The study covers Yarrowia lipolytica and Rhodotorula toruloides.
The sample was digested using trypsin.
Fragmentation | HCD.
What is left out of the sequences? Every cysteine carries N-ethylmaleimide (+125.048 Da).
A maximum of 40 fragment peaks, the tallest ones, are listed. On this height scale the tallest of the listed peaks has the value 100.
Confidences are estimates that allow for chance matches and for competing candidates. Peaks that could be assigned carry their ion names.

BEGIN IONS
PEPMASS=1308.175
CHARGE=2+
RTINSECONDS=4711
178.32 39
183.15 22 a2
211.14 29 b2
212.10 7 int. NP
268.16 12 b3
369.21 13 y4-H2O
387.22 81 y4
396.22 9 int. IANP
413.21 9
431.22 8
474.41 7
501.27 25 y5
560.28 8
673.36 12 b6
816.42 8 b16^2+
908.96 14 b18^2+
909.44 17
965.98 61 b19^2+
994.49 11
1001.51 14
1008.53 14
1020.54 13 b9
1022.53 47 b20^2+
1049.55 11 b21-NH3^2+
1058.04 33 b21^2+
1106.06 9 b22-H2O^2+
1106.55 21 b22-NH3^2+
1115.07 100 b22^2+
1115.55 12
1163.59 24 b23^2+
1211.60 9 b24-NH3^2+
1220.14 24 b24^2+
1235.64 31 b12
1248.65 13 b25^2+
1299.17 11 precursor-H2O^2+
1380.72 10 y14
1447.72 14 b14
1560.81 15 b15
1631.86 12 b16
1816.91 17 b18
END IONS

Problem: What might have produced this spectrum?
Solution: IPGLYEPIHGSAPDIAGQNIANPIGT (almost certain)

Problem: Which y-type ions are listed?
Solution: y4, y5 and y14.

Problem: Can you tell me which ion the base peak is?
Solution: m/z 1115.07, ion b22^2+, the first 22 residues (IPGLYEPIHGSAPDIAGQNIAN), charge 2+.